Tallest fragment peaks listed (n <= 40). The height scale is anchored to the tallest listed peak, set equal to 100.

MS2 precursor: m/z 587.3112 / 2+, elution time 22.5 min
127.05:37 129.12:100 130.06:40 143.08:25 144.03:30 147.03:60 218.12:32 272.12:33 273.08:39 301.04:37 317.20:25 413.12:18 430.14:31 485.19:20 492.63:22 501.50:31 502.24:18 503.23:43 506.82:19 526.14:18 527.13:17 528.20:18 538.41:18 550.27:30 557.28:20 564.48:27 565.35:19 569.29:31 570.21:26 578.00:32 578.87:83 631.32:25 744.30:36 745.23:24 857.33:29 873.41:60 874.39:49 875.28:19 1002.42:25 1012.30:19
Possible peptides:
1. [+57.0215]-NEELKADVAK (fair)
2. NE[+57.0215]ELKADVAK (speculative)
The fragments leave the site open.
Protein: Uncharacterized protein (A0A913WWE5); Position in protein: 2258-2267; Precursor neutral mass: 1172.608 Da
Fragment assignments under the best match: {"y1-H2O": 129.12, "a1": 144.03, "y1": 147.03, "y2": 218.12, "a2": 273.08, "b2": 301.04, "y3": 317.20, "b3-NH3": 413.12, "b3": 430.14, "y5-H2O": 485.19, "y9++": 502.24, "y5": 503.23, "b4-NH3": 526.14, "precursor-H2O++": 578.00, "y6": 631.32, "y7": 744.30, "b7": 857.33, "y8": 873.41, "y9": 1002.42}

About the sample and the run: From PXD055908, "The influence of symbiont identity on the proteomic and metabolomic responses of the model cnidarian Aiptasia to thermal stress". The sample was sourced from Exaiptasia diaphana. Recorded for this sample: material: host tissue fraction (symbionts removed). Protein cleavage by trypsin. The peptide ions were fragmented by HCD; the mass spectrometer was Orbitrap Fusion Lumos. The fragment scans are low resolution (about ±0.5 m/z).